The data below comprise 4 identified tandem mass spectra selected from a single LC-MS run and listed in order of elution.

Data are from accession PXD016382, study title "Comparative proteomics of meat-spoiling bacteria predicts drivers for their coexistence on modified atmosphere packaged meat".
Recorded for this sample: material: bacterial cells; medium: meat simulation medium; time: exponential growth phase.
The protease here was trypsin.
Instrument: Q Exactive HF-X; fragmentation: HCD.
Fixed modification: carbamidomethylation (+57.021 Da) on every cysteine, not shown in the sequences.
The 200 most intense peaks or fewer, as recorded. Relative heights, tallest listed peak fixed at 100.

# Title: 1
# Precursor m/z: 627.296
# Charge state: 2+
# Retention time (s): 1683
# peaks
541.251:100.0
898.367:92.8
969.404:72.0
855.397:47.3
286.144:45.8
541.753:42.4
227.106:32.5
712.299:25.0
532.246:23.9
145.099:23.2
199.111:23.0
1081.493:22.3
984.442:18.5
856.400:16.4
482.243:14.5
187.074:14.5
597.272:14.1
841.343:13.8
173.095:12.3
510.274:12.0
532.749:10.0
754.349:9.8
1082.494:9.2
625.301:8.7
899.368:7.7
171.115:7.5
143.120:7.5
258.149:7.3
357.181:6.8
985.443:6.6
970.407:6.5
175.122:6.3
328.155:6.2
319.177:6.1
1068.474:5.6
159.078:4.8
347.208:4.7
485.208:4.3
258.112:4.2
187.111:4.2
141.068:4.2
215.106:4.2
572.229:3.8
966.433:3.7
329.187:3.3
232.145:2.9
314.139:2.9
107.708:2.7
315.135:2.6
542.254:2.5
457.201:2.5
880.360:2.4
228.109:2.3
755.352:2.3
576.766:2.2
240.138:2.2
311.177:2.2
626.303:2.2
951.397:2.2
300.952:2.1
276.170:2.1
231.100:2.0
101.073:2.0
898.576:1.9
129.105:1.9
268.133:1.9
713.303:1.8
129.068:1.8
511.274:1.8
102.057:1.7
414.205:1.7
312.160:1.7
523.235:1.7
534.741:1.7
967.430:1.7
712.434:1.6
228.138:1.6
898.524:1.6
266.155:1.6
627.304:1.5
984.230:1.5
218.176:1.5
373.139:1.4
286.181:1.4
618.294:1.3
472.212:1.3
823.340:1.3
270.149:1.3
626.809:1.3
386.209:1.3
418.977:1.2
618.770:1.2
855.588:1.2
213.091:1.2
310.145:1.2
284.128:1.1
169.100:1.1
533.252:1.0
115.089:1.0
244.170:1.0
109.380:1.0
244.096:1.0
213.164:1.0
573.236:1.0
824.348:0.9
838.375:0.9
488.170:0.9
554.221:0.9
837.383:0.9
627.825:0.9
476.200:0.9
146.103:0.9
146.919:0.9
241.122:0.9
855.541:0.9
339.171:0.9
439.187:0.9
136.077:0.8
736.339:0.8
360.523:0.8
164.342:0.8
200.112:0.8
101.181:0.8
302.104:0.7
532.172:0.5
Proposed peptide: TAPETEDYATR
Probability correct: 0.99
Alternative assignments: none in contention
Elemental formula: C52H80N14O22 | Order not fixed by the main ion series: none
Peak annotations: 102.057 is E immonium, 136.077 is Y immonium, 145.099 is a2, 146.103 is a2+i, 173.095 is b2, 175.122 is y1, 270.149 is b3, 276.170 is y2, 310.145 is PET-H2O internal, 328.155 is PET internal, 347.208 is y3, 457.201 is PETE internal, 510.274 is y4, 511.274 is y4+i, 532.246 is y9-H2O^2, 532.749 is y9-H2O^2+i, 533.252 is y9-H2O^2+2i, 541.251 is y9^2, 541.753 is y9^2+i, 542.254 is y9^2+2i, 572.229 is PETED internal, 573.236 is PETED internal+i, 576.766 is y10^2, 618.294 is precursor-H2O^2, 625.301 is y5, 626.303 is y5+i, 627.304 is y5+2i, 736.339 is y6-H2O, 754.349 is y6, 755.352 is y6+i, 837.383 is y7-H2O, 838.375 is y7-NH3, 855.397 is y7, 856.400 is y7+i, 966.433 is y8-H2O, 967.430 is y8-H2O+i, 984.442 is y8, 985.443 is y8+i, 1081.493 is y9, 1082.494 is y9+i

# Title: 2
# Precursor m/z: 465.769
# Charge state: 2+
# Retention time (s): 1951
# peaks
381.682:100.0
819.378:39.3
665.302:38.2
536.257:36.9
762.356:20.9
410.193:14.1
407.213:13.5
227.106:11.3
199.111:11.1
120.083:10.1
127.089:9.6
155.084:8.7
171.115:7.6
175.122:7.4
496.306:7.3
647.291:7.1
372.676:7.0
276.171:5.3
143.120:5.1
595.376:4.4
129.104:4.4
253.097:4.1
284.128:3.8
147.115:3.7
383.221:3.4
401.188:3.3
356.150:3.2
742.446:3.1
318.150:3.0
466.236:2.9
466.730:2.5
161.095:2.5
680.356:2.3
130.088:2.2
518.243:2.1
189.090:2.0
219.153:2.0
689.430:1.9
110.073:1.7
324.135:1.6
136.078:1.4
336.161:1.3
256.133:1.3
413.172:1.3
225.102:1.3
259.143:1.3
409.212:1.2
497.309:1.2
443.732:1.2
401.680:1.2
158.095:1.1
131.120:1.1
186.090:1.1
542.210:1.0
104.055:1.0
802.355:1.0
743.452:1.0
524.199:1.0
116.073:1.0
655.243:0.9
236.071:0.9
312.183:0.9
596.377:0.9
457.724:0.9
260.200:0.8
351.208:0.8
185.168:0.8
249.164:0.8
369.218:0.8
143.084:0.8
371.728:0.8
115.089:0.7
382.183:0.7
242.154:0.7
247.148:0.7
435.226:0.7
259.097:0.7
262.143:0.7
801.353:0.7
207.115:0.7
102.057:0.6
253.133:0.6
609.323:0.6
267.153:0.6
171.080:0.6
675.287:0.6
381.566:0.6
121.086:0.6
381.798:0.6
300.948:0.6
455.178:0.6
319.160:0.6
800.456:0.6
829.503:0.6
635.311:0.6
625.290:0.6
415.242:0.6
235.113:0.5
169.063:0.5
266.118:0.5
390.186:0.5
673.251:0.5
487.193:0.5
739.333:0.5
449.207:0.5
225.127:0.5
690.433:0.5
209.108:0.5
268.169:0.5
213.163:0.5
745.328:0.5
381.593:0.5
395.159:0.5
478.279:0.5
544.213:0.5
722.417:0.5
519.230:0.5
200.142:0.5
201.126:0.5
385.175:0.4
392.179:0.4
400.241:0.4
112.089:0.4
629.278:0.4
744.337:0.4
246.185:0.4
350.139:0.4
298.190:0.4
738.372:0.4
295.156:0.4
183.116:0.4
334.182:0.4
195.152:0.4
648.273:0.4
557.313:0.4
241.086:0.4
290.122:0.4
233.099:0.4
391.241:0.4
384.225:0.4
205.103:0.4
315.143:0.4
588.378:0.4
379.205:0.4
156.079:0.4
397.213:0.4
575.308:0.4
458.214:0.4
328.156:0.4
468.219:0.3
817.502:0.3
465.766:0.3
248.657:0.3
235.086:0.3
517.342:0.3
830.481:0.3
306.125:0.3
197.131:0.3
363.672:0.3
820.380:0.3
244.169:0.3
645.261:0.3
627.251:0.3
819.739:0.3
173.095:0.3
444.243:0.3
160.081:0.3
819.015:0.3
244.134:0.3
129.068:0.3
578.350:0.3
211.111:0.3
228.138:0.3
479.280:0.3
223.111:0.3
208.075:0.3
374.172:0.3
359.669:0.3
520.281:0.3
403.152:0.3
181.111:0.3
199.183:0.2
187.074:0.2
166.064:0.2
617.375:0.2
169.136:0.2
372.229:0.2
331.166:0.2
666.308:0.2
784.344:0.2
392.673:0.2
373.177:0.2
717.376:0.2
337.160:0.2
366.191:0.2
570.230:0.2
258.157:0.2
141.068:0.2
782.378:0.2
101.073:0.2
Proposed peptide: TSFVIAHR
Probability correct: 0.90
Alternative assignments: none in contention
Elemental formula: C42H67N13O11 | Order not fixed by the main ion series: none
Peak annotations: 110.073 is H immonium, 112.089 is R-NH3 immonium, 120.083 is F immonium, 121.086 is F immonium+i, 158.095 is y1-NH3, 161.095 is a2, 171.080 is b2-H2O, 175.122 is y1, 189.090 is b2, 248.657 is y4^2, 295.156 is y2-NH3, 298.190 is y5^2, 312.183 is y2, 318.150 is b3-H2O, 336.161 is b3, 366.191 is y3-NH3, 371.728 is y6^2, 372.229 is y6^2+i, 383.221 is y3, 384.225 is y3+i, 415.242 is y7^2, 435.226 is b4, 465.766 is precursor^2, 496.306 is y4, 497.309 is y4+i, 578.350 is y5-NH3, 595.376 is y5, 596.377 is y5+i, 742.446 is y6, 743.452 is y6+i

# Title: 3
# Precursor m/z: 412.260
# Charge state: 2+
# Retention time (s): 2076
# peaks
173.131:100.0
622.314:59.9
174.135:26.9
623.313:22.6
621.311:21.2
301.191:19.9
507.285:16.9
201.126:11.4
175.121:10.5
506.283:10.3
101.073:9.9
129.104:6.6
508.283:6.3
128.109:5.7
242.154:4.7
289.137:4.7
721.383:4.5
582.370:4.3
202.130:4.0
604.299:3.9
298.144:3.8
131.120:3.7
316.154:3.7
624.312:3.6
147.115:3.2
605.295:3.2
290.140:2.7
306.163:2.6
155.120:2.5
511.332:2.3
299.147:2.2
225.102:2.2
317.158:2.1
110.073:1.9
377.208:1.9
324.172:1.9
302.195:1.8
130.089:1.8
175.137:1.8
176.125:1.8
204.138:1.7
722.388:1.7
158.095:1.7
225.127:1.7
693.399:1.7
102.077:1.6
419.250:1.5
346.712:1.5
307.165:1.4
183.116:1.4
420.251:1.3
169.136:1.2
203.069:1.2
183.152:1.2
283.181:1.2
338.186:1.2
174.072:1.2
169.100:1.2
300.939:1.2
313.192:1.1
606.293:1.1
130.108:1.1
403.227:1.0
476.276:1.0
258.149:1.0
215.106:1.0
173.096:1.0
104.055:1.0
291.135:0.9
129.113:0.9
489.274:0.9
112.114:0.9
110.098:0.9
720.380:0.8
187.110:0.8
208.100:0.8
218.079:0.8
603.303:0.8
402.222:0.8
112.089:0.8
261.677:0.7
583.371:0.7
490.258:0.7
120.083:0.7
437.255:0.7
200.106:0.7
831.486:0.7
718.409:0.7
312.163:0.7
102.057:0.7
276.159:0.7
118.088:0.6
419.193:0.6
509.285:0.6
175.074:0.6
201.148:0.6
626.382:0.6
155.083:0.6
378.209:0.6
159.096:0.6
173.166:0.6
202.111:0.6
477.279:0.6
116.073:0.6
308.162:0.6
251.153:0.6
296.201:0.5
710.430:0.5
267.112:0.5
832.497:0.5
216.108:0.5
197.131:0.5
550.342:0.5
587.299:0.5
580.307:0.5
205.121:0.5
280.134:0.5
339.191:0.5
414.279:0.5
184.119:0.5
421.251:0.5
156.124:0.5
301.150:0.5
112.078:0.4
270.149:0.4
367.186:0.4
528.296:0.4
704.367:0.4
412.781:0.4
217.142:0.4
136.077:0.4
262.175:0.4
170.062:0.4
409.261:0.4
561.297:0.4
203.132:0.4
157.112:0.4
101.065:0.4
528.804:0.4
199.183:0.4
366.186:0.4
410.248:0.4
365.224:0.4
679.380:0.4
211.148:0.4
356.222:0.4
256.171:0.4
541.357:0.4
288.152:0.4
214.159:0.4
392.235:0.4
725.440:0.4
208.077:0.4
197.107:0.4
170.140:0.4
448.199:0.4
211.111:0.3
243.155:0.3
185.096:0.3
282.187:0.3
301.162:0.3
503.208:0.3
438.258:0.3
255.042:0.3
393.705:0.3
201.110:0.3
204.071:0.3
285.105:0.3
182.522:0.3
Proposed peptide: IQAPIPGK
Probability correct: 0.90
Alternative assignments: none in contention
Elemental formula: C38H66N10O10 | Order not fixed by the main ion series: none
Peak annotations: 101.073 is Q immonium, 102.077 is Q immonium+i, 129.104 is y1-H2O, 130.089 is y1-NH3, 130.108 is y1-H2O+i, 147.115 is y1, 187.110 is y2-NH3, 204.138 is y2, 214.159 is a2, 225.127 is b2-NH3, 242.154 is b2, 243.155 is b2+i, 256.171 is y5^2, 283.181 is y3-H2O, 301.191 is y3, 302.195 is y3+i, 313.192 is b3, 392.235 is b4-H2O, 410.248 is b4, 414.279 is y4, 511.332 is y5, 582.370 is y6, 583.371 is y6+i, 693.399 is y7-NH3, 710.430 is y7
Further peaks fit a co-eluting peptide: TVDSLMR (2+, m/z 411.22): 175.121 is y1, 201.126 is b2, 306.163 is y2, 316.154 is b3, 419.250 is y3, 506.283 is y4, 621.311 is y5, 720.380 is y6

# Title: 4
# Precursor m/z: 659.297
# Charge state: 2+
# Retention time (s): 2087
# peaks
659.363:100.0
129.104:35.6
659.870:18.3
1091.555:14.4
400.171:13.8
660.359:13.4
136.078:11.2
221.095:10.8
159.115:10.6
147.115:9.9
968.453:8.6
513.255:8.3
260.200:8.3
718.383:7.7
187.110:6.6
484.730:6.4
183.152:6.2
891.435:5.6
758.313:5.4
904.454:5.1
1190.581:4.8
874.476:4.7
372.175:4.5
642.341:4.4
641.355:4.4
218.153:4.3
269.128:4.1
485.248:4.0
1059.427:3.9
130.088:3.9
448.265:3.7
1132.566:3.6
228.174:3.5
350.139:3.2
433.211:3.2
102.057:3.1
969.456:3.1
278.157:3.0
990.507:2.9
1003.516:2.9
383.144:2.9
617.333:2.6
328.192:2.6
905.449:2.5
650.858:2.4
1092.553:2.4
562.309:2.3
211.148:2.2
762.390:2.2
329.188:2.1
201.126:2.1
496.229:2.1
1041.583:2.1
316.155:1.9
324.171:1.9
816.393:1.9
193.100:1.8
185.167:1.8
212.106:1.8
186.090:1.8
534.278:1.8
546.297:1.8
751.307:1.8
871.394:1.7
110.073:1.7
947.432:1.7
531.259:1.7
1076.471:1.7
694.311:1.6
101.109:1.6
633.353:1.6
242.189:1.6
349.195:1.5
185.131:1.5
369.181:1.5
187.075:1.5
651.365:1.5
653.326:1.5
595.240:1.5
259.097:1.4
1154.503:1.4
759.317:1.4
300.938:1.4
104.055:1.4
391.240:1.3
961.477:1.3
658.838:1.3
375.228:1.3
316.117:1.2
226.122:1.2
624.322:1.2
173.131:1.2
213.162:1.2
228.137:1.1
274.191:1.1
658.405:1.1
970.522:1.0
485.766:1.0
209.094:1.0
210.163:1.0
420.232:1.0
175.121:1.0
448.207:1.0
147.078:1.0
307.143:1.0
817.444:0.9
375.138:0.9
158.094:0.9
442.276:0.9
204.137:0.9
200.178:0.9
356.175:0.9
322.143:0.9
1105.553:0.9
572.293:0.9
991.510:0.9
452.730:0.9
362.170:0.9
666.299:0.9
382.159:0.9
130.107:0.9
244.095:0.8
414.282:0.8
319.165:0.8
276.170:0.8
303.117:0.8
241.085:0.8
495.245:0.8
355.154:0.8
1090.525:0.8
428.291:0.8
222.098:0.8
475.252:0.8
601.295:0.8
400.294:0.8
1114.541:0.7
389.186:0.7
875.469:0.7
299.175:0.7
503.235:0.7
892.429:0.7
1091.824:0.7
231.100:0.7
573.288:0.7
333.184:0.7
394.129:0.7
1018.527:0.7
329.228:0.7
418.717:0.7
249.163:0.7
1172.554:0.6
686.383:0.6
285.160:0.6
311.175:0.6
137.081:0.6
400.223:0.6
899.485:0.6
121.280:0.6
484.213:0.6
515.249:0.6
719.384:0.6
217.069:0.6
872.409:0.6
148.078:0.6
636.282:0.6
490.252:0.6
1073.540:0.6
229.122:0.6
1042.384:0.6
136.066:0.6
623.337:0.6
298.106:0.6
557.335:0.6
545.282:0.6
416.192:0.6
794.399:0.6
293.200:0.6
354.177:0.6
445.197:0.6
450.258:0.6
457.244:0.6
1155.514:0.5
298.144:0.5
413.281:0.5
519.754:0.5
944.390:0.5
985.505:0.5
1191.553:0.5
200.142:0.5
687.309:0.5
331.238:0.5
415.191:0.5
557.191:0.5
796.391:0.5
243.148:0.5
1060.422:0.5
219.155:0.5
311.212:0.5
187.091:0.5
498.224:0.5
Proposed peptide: YGEPIYM[Oxidation]DDAK
Probability correct: 0.99
Alternative assignments: none in contention
Elemental formula: C58H84N12O21S | Order not fixed by the main ion series: Y1-G2, Y6-M7
Peak annotations: 101.109 is K immonium, 102.057 is E immonium, 104.055 is M immonium, 129.104 is y1-H2O, 130.088 is y1-NH3, 130.107 is y1-H2O+i, 136.078 is Y immonium, 137.081 is Y immonium+i, 147.115 is y1, 193.100 is a2, 200.142 is y2-H2O, 201.126 is y2-NH3, 218.153 is y2, 219.155 is y2+i, 221.095 is b2, 222.098 is b2+i, 316.155 is y3-NH3, 322.143 is a3, 333.184 is y3, 350.139 is b3, 448.207 is y4, 452.730 is y8-CH4SO^2, 484.730 is y8^2, 636.282 is PIYM[Oxidation]D internal, 694.311 is y6-CH4SO, 751.307 is PIYM[Oxidation]DD internal, 758.313 is y6, 759.317 is y6+i, 871.394 is y7, 904.454 is y8-CH4SO, 968.453 is y8, 969.456 is y8+i, 1090.525 is y10-CH4SO
Further peaks fit a co-eluting peptide: KVTVEEVNAAMK (2+, m/z 659.87): 228.174 is b2, 278.157 is y2, 349.195 is y3, 420.232 is y4, 428.291 is b4, 534.278 is y5, 557.335 is b5, 686.383 is b6, 762.390 is y7, 891.435 is y8, 990.507 is y9, 1091.555 is y10